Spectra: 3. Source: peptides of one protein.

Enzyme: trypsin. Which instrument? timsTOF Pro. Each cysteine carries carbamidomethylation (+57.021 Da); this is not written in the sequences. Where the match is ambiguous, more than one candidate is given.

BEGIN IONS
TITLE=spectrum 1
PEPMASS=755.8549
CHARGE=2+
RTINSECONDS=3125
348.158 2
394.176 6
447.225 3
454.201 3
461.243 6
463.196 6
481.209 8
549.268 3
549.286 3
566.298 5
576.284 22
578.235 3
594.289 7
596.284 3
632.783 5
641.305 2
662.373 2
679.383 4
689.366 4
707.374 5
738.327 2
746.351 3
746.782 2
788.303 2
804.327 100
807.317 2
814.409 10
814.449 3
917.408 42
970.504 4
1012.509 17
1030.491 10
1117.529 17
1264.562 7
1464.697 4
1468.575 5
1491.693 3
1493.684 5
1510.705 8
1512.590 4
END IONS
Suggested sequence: FVM[+15.9949]SLLPENECR - confident
Marked peaks:
- 348.158: internal M[+15.9949]SL
- 394.176: b3
- 447.225: internal VM[+15.9949]SL
- 461.243: internal M[+15.9949]SLL
- 463.196: b4-H2O
- 481.209: b4
- 566.298: a5
- 576.284: b5-H2O
- 578.235: y4
- 594.289: b5
- 632.783: y10 2+
- 679.383: a6
- 689.366: b6-H2O
- 707.374: b6
- 804.327: y6
- 917.408: y7
- 1030.491: y8
- 1117.529: y9
- 1264.562: y10

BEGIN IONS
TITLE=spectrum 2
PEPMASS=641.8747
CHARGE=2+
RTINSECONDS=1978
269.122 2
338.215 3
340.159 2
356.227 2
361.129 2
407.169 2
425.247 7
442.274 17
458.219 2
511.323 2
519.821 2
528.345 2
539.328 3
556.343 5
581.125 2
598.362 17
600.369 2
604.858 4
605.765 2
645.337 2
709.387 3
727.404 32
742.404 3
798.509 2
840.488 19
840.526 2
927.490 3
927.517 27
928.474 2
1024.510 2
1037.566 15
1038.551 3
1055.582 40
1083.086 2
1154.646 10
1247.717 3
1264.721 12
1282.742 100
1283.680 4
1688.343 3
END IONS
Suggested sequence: KVQSLEGVPLRG - confident
Marked peaks:
- 338.215: b3-H2O
- 356.227: b3
- 425.247: b4-H2O
- 442.274: y4
- 458.219: internal QSLE
- 528.345: a5
- 556.343: b5
- 598.362: y6
- 709.387: y7-H2O
- 727.404: y7
- 742.404: b7
- 840.488: y8
- 927.517: y9
- 1037.566: y10-H2O
- 1038.551: y10-NH3
- 1055.582: y10
- 1154.646: y11
- 1282.742: precursor

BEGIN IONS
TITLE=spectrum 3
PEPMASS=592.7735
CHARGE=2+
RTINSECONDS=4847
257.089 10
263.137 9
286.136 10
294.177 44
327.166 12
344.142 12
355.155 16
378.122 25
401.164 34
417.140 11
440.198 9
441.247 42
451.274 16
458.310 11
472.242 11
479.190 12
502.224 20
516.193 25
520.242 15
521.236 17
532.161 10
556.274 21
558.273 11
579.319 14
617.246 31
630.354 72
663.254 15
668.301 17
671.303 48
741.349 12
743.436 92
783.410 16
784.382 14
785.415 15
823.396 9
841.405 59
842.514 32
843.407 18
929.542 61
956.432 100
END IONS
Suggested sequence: DLDGIDDFFK - confident
Marked peaks:
- 286.136: internal LDG
- 294.177: y2
- 344.142: b3
- 401.164: b4
- 441.247: y3
- 556.274: y4
- 671.303: y5
- 784.382: y6
- 823.396: y7-H2O
- 841.405: y7
- 956.432: y8

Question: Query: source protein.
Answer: Destrin-like (cfl1l, A0A8C9YPG2, Sander lucioperca).

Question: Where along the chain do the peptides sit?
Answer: DLDGIDDFFK (52-61), FVMSLLPENECR (62-73), KVQSLEGVPLRG (150-161).

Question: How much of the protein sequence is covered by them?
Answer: 34 of its 161 residues (21%).